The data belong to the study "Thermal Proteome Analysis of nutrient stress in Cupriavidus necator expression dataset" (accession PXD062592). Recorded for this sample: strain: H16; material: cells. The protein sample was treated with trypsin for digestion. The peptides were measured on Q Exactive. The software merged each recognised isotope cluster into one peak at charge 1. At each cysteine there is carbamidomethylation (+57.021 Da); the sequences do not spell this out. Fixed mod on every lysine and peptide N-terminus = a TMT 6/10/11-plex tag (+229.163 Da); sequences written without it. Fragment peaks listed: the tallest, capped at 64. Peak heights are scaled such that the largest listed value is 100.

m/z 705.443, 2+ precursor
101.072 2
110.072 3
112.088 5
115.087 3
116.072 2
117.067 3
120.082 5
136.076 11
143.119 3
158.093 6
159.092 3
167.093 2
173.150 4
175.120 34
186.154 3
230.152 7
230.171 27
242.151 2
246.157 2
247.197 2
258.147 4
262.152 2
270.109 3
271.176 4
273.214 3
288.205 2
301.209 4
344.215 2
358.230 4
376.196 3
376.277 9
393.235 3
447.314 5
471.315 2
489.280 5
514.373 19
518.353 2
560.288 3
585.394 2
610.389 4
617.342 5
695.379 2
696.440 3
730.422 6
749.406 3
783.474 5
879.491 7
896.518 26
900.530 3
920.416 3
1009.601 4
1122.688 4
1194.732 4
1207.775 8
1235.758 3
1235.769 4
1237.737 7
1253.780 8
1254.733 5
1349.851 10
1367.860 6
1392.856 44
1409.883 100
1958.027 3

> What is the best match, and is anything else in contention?
AGIRPGDIILR [0.99]

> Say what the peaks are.
R-NH3 immonium (112.088), y1-NH3 (158.093), y1 (175.120), tag ion (230.171), int. PGD (270.109), y2-NH3 (271.176), a1 (273.214), y2 (288.205), b1 (301.209), b2 (358.230), b3 (471.315), y4 (514.373), b4-NH3 (610.389), parent-H2O 2+ (696.440), y7 (783.474), b7-NH3 (879.491), b7 (896.518), b8 (1009.601), b9 (1122.688), a10 (1207.775), b10 (1235.769), parent (1409.883)

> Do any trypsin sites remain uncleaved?
No.

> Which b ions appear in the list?
b1, b2, b3, b7, b8, b9 and b10.

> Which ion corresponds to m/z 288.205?
For m/z 288.205, the assignment is y2: the last 2 residues (LR), charge 1+.

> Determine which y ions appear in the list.
y1, y2, y4 and y7.